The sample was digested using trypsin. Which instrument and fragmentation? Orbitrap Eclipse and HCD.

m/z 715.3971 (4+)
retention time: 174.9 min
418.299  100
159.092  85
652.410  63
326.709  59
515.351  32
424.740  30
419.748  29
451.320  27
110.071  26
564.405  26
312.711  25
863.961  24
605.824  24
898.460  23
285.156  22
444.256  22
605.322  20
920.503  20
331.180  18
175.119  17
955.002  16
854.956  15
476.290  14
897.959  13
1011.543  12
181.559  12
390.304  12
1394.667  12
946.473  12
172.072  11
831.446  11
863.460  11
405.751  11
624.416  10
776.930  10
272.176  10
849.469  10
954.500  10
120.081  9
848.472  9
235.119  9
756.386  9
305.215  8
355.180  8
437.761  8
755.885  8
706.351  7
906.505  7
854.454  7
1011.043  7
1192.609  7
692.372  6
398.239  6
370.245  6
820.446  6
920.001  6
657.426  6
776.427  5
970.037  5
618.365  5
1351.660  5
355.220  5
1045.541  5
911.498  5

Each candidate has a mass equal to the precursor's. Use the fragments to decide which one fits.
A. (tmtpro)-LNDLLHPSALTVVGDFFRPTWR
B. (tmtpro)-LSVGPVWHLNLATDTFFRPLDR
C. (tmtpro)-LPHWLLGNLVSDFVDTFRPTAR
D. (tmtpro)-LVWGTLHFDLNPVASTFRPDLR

Answer: C ((tmtpro)-LPHWLLGNLVSDFVDTFRPTAR). b and y ions matched: 3 for A, 2 for B, 17 for C and 4 for D.

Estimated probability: 99%
Assigned peaks: 418.299 -> b1; 159.092 -> imm(W); 652.410 -> b3; 326.709 -> b3 2+; 515.351 -> b2; 424.740 -> y7 2+; 419.748 -> b4 2+; 110.071 -> imm(H); 605.824 -> y10 2+ isotope; 898.460 -> y16 2+ isotope; 285.156 -> LGN internal; 444.256 -> y4; 605.322 -> y10 2+; 175.119 -> y1; 955.002 -> y17 2+ isotope; 476.290 -> b5 2+; 897.959 -> y16 2+; 1011.543 -> y18 2+ isotope; 390.304 -> a1; 1394.667 -> y12-NH3; 946.473 -> y8-NH3; 172.072 -> GN internal; 831.446 -> y7-NH3; 624.416 -> a3; 849.469 -> y7 isotope; 954.500 -> y17 2+; 120.081 -> imm(F); 848.472 -> y7; 235.119 -> PH internal; 756.386 -> y13 2+ isotope; 305.215 -> tag ion; 755.885 -> y13 2+; 706.351 -> y12 2+; 1011.043 -> y18 2+; 1192.609 -> y10-NH3; 398.239 -> LLGN internal; 618.365 -> b8 2+; 1045.541 -> y9-NH3